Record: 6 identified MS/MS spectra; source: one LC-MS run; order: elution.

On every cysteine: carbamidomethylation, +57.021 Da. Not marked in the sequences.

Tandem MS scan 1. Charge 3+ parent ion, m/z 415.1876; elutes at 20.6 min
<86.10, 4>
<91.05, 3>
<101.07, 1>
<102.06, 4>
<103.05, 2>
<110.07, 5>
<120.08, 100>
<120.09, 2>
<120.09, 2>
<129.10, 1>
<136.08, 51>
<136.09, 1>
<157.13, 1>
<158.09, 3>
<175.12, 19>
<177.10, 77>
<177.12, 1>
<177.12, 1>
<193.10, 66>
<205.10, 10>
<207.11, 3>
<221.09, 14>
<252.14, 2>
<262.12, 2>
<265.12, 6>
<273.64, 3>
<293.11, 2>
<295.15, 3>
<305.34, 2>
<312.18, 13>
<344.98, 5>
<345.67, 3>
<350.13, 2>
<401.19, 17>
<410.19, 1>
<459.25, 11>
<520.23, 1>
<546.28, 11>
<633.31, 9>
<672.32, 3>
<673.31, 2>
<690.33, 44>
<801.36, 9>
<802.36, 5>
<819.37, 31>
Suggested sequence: GFGYEGSSFHR
ID confidence: 99%
Calculated monoisotopic mass: 1242.5418 Da
Mass error: -0.7 ppm
Share of listed intensity explained: 94%
Bonds covered: 9 of 10
Peak assignments: 120.08 immonium F | 177.10 a2 | 193.10 internal-GY-CO | 136.08 immonium Y | 690.33 y6 | 819.37 y7 | 175.12 y1 | 401.19 y7-H2O++ | 221.09 internal-GY | 312.18 y2 | 459.25 y3 | 546.28 y4 | 205.10 b2 | 801.36 y7-H2O | 633.31 y5 | 265.12 internal-YE-CO | 110.07 immonium H | 102.06 immonium E | 345.67 y6++ | 273.64 y4++ | 672.32 y6-H2O | 158.09 y1-NH3 | 295.15 y2-NH3 | 673.31 y6-NH3 | 262.12 b3 | 350.13 internal-GYE | 293.11 internal-YE | 520.23 y9++ | 410.19 y7++

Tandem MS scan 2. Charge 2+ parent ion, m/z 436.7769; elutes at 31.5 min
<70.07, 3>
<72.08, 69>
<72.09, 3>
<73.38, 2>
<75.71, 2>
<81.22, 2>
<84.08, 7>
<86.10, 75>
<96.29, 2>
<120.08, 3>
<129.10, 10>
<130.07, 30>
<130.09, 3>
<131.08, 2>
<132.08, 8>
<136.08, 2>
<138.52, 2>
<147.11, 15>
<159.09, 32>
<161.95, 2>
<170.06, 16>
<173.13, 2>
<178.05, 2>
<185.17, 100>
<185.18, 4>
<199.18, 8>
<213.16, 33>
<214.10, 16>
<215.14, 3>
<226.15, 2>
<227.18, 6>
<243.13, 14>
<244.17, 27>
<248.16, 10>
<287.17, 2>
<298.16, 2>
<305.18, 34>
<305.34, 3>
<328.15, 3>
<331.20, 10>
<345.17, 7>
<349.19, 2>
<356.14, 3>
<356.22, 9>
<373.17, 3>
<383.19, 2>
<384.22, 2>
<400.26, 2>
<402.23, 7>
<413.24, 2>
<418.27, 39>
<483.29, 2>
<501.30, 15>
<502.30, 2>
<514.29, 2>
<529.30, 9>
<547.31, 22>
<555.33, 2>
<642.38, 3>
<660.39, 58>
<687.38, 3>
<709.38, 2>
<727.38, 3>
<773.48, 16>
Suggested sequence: VLLEIGTK
ID confidence: 99%
Calculated monoisotopic mass: 871.5379 Da
Mass error: +1.6 ppm
Share of listed intensity explained: 70%
Bonds covered: 7 of 7
Protein: Eukaryotic translation initiation factor 4E-1 (BJF96_g1116, A0A2J8D216)
Position in protein: 213-220
Peak assignments: 185.17 a2 | 86.10 immonium L/I | 72.08 immonium V | 660.39 y6 | 418.27 y4 | 305.18 y3 | 213.16 b2 | 547.31 y5 | 773.48 y7 | 147.11 y1 | 243.13 internal-LE | 129.10 y1-H2O | 248.16 y2 | 356.22 internal-LLE | 529.30 y5-H2O | 199.18 internal-LL-CO | 84.08 immonium K-NH3 | 227.18 internal-LL | 215.14 internal-LE-CO | 642.38 y6-H2O | 130.09 y1-NH3 | 287.17 y3-H2O | 400.26 y4-H2O

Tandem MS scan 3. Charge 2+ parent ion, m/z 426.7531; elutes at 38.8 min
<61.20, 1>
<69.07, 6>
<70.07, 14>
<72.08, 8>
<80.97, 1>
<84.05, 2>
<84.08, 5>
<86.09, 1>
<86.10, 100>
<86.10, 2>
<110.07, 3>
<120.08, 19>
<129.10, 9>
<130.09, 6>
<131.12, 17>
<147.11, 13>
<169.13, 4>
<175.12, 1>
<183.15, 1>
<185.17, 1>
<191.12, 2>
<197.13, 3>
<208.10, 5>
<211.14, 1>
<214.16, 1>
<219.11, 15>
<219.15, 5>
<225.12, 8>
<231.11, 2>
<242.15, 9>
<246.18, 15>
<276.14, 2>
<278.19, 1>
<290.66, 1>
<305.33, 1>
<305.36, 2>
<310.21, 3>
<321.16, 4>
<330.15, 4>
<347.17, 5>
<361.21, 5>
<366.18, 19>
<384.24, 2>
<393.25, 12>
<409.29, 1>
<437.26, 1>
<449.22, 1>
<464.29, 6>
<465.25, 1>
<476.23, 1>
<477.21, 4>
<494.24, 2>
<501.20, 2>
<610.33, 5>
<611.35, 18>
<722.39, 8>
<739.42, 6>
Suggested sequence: IQFAFVK
ID confidence: 99%
Calculated monoisotopic mass: 851.4905 Da
Mass error: +1.3 ppm
Share of listed intensity explained: 73%
Bonds covered: 6 of 6
Peak assignments: 86.10 immonium L/I | 366.18 internal-FAF | 120.08 immonium F | 611.35 y5 | 246.18 y2 | 219.11 internal-FA | 147.11 y1 | 393.25 y3 | 242.15 b2 | 129.10 y1-H2O | 225.12 b2-NH3 | 72.08 immonium V | 722.39 y6-NH3 | 464.29 y4 | 130.09 y1-NH3 | 739.42 y6 | 84.08 immonium K-NH3 | 347.17 internal-QFA | 84.05 immonium Q-NH3 | 494.24 internal-QFAF | 191.12 internal-FA-CO | 276.14 internal-QF | 465.25 internal-FAFV | 214.16 a2

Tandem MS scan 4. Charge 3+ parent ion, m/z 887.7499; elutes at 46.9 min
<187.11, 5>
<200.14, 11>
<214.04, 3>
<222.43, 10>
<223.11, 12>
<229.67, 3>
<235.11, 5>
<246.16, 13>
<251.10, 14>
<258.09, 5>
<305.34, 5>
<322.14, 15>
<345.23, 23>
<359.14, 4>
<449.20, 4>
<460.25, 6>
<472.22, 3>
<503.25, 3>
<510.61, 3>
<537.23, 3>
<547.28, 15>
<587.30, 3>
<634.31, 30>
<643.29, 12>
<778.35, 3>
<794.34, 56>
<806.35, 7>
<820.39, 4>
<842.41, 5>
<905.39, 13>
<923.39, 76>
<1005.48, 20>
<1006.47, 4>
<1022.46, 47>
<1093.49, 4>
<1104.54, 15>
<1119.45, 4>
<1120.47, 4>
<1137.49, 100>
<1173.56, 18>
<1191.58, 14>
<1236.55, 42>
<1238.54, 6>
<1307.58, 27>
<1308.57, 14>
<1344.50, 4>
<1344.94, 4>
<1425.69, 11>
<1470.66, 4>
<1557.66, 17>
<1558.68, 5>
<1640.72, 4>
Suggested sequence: AKPCTLGNYVSYAVDVECSSDVAR
ID confidence: 99%
Calculated monoisotopic mass: 2660.2211 Da
Mass error: +2.6 ppm
Share of listed intensity explained: 89%
Bonds covered: 16 of 23
Peak assignments: 1137.49 y10 | 923.39 y8 | 794.34 y7 | 1022.46 y9 | 1236.55 y11 | 634.31 y6 | 1307.58 y12 | 345.23 y3 | 1005.48 b9 | 1173.56 b11-H2O | 1557.66 y14 | 547.28 y5 | 1104.54 b10 | 322.14 internal-SYA | 1191.58 b11 | 251.10 internal-SY | 246.16 y2 | 905.39 y8-H2O | 223.11 internal-SY-CO | 643.29 internal-PCTLGN | 200.14 b2 | 1425.69 b13 | 460.25 y4 | 187.11 internal-VS | 235.11 internal-YA | 258.09 internal-PC | 842.41 b8 | 1120.47 y10-NH3 | 1119.45 y10-H2O | 1470.66 y13 | 359.14 internal-PCT | 820.39 b15++ | 449.20 internal-YAVD | 587.30 b11-H2O++ | 503.25 b9++ | 472.22 internal-PCTL

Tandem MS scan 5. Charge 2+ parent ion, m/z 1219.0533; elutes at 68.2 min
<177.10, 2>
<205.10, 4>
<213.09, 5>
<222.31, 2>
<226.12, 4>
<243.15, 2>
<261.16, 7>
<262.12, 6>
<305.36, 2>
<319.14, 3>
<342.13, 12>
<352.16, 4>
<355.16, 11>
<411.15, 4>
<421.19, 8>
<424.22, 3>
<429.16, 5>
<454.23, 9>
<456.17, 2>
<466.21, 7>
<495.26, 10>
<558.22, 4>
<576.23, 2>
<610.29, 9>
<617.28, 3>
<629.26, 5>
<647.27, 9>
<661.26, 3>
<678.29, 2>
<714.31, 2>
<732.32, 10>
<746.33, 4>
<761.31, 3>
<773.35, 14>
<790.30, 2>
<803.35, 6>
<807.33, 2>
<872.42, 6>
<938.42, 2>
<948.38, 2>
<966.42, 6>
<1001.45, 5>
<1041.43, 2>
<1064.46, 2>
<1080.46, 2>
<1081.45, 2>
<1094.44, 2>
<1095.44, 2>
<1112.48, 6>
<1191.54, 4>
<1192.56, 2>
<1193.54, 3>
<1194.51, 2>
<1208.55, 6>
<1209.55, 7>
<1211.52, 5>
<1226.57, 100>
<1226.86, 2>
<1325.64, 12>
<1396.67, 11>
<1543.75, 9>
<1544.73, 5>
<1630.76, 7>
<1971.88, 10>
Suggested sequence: FGFNPDESFAVPQEVYDAYNK
ID confidence: 99%
Calculated monoisotopic mass: 2436.0910 Da
Mass error: +0.4 ppm
Share of listed intensity explained: 83%
Bonds covered: 16 of 20
Protein: Transketolase (BJF96_g2608, A0A2J8FS45)
Position in protein: 280-300
Peak assignments: 1226.57 y10 | 773.35 y6 | 342.13 internal-PDE | 1325.64 y11 | 355.16 internal-PQE | 1396.67 y12 | 1971.88 y17 | 495.26 y4 | 732.32 internal-PQEVYD | 610.29 y5 | 647.27 internal-PDESFA | 454.23 internal-VPQE | 1543.75 y13 | 1630.76 y14 | 466.21 b4 | 261.16 y2 | 1209.55 y10-NH3 | 1112.48 b10 | 872.42 y7 | 262.12 internal-FN | 1208.55 y10-H2O | 429.16 internal-PDES | 1211.52 b11 | 1001.45 y8 | 213.09 internal-PD | 226.12 internal-PQ | 205.10 b2 | 352.16 b3 | 661.26 b6-NH3 | 424.22 y3 | 1193.54 b11-H2O | 319.14 internal-GFN | 790.30 b7-NH3 | 1095.44 b10-NH3 | 456.17 internal-NPDE | 678.29 b6 | 807.33 b7 | 1194.51 b11-NH3 | 1041.43 b9 | 243.15 y2-H2O | 576.23 internal-PDESF | 177.10 a2 | 1094.44 b10-H2O

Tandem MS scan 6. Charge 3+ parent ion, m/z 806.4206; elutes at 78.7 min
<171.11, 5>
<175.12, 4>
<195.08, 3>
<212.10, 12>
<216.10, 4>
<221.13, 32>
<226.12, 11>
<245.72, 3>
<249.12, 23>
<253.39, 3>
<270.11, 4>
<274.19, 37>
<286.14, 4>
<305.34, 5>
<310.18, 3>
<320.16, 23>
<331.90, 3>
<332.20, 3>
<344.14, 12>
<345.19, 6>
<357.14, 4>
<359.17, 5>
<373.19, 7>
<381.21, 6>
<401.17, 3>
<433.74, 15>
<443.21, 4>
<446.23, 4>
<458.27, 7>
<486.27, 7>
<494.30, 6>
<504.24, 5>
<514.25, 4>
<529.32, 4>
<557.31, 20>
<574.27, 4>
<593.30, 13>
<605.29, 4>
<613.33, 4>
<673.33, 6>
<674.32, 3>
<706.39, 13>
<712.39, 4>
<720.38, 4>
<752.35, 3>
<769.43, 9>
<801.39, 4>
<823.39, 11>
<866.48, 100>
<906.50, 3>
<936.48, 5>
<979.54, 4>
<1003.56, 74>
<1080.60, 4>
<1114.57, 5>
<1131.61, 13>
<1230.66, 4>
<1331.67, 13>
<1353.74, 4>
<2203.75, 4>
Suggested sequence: TFALGDFALQSGETIPGAFLAYK
ID confidence: 99%
Calculated monoisotopic mass: 2416.2315 Da
Mass error: +3.5 ppm
Share of listed intensity explained: 48%
Bonds covered: 14 of 22
Peak assignments: 866.48 y8 | 221.13 a2 | 249.12 b2 | 320.16 b3 | 433.74 y8++ | 226.12 internal-PGA | 823.39 b8 | 769.43 y7 | 373.19 internal-PGAF | 486.27 internal-PGAFL | 381.21 y3 | 494.30 y4 | 171.11 internal-LG | 936.48 b9 | 1080.60 y10 | 979.54 y9 | 286.14 internal-LGD | 712.39 y6 | 216.10 internal-QS | 605.29 b6 | 752.35 b7 | 332.20 internal-FAL | 310.18 y2

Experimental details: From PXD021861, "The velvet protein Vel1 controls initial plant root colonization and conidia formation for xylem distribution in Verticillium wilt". Source organism: Verticillium dahliae JR2. The digestion used trypsin. Instrument and fragmentation method: Q Exactive HF, HCD.